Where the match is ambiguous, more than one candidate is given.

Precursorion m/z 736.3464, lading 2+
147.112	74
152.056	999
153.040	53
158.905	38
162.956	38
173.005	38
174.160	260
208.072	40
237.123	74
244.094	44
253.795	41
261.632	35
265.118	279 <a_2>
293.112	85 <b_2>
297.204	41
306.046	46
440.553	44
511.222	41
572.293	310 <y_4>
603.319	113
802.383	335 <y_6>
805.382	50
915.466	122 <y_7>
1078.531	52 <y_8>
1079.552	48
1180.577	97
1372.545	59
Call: YETYITEPNWR
How sure: high, 99%
Theoretical neutral mass: 1470.6779 Da; Precursor error: +0.2 ppm; Explained intensity: 34%; Bonds covered: 5 of 10; Protein: Zasp-like motif domain-containing protein (pqn-22, H2KZA3); Species: Caenorhabditis elegans; Observed mass: 1470.678 Da; Order not fixed by the main ion series: Y1-E2, T6-E7, P8-R11

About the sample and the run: Taxon: Caenorhabditis elegans. The proteins underwent trypsin digestion. Acquired on Q Exactive. Multiply charged fragments may be listed at their singly charged m/z, since the data were charge-deconvoluted.